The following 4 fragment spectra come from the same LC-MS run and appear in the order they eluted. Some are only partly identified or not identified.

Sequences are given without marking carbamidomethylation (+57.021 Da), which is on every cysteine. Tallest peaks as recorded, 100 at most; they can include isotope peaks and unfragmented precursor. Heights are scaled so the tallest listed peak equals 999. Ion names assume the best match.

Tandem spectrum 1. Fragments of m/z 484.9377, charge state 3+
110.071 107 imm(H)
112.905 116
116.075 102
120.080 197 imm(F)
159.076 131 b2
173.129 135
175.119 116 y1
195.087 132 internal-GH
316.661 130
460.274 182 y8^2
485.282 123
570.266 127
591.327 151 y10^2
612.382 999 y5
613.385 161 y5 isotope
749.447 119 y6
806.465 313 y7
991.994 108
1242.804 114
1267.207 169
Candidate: ASLFDLGHPLLNR - 98%
Mods: none | Precursor mass error: +1.9 ppm | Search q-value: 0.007 | Stretches of unproven order: A1-S2, F4-D5, P9-N12

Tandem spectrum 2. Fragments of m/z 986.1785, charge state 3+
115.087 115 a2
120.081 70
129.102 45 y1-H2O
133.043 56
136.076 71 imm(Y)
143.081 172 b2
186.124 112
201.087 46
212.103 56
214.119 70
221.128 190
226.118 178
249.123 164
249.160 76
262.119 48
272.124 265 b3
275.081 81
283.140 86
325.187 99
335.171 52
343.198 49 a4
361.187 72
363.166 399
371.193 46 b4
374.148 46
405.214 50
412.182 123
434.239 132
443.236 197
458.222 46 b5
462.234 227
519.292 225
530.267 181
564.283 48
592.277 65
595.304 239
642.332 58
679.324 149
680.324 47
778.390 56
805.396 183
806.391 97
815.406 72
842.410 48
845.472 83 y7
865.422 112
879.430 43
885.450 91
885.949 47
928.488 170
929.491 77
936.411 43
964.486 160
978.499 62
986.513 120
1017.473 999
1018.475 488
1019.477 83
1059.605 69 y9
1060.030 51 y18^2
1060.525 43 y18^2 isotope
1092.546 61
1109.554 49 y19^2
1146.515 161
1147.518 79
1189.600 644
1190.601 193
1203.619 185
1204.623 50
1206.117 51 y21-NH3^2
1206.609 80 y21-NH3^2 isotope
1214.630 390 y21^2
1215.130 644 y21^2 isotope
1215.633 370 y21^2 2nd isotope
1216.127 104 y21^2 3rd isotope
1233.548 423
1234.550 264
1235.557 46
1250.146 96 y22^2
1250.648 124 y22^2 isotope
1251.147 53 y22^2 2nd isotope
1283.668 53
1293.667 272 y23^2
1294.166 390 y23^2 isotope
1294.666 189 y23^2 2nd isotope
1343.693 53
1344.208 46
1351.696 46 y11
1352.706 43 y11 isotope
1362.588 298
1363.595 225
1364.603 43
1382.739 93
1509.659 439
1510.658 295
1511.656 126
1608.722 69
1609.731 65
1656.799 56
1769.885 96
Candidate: AAEVSAPLVMRPNPGDEYTITELNQIK - 90%
Mods: none | Precursor mass error: +4.2 ppm | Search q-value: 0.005 | Stretches of unproven order: P7-L8, M10-D16, E17-Y18, T19-I20, T21-K27
Further peaks fit a co-eluting peptide: TFNVFESEPDFQSPNGR/2 at m/z 985.95, with b2 249.123, b3 363.166, y4 443.236, b4 462.234, y5 530.267, y7 805.396, y9 1017.473, y10 1146.515, y11 1233.548, y12 1362.588, y13 1509.659, y14 1608.722

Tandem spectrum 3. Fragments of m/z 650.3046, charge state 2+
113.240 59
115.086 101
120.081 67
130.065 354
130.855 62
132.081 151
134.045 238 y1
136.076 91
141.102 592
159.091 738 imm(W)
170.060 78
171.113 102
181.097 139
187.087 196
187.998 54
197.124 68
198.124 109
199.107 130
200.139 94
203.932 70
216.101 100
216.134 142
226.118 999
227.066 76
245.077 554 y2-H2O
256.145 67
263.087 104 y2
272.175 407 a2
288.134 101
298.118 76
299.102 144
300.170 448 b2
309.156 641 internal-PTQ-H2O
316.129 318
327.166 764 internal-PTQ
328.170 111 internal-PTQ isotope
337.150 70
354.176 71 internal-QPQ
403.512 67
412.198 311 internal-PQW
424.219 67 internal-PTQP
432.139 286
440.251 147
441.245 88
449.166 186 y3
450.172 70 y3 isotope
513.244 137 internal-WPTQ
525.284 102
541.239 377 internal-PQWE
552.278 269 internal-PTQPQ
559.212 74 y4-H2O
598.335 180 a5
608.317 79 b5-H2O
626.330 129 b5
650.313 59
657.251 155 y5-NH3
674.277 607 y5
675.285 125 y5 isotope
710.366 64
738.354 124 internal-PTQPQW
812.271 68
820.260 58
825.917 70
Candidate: LWPTQPQWED - 85%; else another sequence or form - 15%
Mods: none | Precursor mass error: +1.1 ppm | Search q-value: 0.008 | Stretches of unproven order: L1-W2, P3-Q5, P6-Q7

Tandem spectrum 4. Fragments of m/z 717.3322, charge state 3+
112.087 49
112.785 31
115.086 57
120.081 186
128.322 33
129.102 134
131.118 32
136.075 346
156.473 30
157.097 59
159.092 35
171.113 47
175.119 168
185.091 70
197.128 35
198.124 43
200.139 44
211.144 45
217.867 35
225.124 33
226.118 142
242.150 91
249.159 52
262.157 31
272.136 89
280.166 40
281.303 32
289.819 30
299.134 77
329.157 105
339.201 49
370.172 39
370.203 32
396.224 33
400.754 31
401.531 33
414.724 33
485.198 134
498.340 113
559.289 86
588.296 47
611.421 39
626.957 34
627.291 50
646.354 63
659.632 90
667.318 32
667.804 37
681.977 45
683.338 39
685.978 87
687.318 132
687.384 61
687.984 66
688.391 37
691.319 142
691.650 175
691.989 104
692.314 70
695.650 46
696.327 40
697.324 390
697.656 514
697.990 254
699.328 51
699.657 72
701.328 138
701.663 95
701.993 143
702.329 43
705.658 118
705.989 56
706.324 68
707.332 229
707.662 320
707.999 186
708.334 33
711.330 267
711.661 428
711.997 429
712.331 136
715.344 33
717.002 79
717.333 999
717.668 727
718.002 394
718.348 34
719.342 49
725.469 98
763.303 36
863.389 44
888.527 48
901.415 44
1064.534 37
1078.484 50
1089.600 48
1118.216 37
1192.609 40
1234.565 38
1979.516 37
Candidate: unknown

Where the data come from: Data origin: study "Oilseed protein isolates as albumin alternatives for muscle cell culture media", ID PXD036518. Conditions of this sample: organism: Brassica napus; material: rapeseed protein isolate; extract: alkaline extraction, acid precipitation, soluble at pH 7.2, ultrafiltration 3 kDa. Protease used: trypsin. The instrument was Orbitrap Exploris 480, and the fragmentation method was HCD.